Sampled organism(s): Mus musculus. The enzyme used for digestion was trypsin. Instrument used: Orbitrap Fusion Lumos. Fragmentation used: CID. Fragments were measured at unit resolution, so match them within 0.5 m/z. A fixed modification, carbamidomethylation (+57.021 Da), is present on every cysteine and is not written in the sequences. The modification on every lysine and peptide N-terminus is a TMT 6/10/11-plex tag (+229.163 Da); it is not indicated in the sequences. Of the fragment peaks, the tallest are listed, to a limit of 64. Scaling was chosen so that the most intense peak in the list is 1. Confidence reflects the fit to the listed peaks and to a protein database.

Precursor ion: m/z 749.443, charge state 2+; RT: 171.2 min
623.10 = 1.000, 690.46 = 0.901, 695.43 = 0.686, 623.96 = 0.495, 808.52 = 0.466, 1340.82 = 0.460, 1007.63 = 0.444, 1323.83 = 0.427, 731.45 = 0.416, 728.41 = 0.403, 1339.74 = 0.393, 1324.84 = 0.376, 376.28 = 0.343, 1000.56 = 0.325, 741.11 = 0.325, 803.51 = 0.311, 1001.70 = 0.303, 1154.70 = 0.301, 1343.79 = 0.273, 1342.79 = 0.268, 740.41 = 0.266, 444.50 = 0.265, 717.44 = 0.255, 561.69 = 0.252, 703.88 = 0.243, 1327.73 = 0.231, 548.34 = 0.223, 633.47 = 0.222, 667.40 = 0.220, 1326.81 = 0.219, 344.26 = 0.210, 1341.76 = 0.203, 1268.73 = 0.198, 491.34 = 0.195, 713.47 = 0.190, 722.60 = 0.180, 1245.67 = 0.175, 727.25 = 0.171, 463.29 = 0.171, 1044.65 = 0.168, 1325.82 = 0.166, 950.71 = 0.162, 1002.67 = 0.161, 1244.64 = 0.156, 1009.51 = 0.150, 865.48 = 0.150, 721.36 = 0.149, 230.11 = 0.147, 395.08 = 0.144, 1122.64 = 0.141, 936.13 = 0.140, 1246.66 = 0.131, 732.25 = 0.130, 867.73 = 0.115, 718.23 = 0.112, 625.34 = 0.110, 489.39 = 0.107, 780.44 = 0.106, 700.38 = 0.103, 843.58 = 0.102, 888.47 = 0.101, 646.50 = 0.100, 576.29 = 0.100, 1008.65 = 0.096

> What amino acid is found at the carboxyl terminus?
The residue is lysine (K).

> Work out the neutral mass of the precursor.
It is 1496.871 Da, since (m/z − 1.00728) × 2 gives that value.

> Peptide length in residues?
Peptide length = 10 residues.

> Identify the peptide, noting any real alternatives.
NFGFIGGSLK (0.99)

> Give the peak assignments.
344.26 → b_1
376.28 → y_1
463.29 → a_2
489.39 → y_2
491.34 → b_2
548.34 → b_3
576.29 → y_3
633.47 → y_4
667.40 → a_4
690.46 → y_5
695.43 → b_4
740.41 → prec-H2O++
780.44 → a_5
803.51 → y_6
808.52 → b_5
865.48 → b_6
950.71 → y_7
1007.63 → y_8
1008.65 → y_8 M+1
1009.51 → b_8
1122.64 → b_9
1154.70 → y_9

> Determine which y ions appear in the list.
y1, y2, y3, y4, y5, y6, y7, y8 and y9.